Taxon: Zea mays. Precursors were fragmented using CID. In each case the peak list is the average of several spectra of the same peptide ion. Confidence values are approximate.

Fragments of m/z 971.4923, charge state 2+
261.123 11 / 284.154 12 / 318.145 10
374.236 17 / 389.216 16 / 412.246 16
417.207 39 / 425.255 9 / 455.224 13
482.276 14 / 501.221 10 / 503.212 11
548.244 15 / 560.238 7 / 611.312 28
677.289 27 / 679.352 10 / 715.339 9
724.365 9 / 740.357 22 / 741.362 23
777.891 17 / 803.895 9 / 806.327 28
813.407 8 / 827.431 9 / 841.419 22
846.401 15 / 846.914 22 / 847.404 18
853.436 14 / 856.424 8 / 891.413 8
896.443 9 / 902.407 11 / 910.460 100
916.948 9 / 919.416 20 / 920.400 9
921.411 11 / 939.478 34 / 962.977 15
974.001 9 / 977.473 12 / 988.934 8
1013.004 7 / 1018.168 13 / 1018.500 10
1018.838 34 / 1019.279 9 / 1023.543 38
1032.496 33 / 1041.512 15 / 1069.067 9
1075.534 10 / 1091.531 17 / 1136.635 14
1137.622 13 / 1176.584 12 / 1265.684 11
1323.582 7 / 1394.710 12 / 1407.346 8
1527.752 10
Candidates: {"M[Oxidation]LGVMEELLGLEEGHIR": 0.99}
Chemical formula: C83H140N22O27S2
Share of listed intensity explained: 55%
Cleavages seen: 13 of 16
Annotation:
261.12 → b(2)
318.15 → b(3)
389.22 → a(4)
417.21 → b(4)
425.26 → y(3)
482.28 → y(4)
503.21 → int(MEEL)
548.24 → b(5)
611.31 → y(5)
677.29 → b(6)
740.36 → y(6)
803.90 → y(14)-H2O²⁺
806.33 → b(7)
841.42 → y(15)²⁺
853.44 → y(7)
891.41 → a(8)
910.46 → y(8)
919.42 → b(8)
939.48 → prec-CH4SO²⁺
962.98 → prec-NH3²⁺
1023.54 → y(9)
1032.50 → b(9)
1136.64 → y(10)
1137.62 → y(10) 13C
1265.68 → y(11)
1394.71 → y(12)